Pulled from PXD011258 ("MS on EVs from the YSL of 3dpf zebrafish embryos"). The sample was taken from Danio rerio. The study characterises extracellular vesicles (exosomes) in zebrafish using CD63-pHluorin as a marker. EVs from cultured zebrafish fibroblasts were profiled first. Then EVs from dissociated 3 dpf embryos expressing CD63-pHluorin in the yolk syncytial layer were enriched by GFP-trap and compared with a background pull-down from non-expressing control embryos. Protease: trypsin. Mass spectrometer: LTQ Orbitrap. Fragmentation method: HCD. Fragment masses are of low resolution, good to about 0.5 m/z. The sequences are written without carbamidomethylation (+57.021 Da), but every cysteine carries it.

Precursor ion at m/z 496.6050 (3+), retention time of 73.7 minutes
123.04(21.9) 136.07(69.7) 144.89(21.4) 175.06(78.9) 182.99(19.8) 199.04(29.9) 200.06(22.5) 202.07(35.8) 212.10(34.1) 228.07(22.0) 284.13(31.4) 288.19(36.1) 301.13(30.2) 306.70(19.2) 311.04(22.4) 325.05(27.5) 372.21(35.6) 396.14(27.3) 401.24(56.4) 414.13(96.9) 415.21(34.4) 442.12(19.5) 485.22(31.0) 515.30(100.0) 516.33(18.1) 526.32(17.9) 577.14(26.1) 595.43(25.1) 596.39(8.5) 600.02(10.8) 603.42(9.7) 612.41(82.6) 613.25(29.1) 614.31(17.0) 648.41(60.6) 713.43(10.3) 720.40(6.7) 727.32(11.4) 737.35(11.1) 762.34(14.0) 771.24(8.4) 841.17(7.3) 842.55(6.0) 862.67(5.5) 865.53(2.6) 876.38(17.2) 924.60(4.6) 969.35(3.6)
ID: YLHYAIDPNLIR, very high
Explained intensity: 60%
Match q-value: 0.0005
Organism: Danio rerio
Precursor neutral mass: 1486.793 Da
Residues the ladder does not order: Y1-H3, A5-I6
Peak labels:
175.06: y1 +R
288.19: y2 +I
401.24: y3 +L
515.30: y4 +N
612.41: y5 +P
306.70: y5++
727.32: y6 +D
414.13: b3 +YLH
577.14: b4 +Y
876.38: b7 +AID
396.14: b3-H2O
372.21: b6-H2O++
648.41: b5 or b11-H2O++
136.07: Imm-Y
415.21: b3 M+1
516.33: y4 M+1
613.25: y5 M+1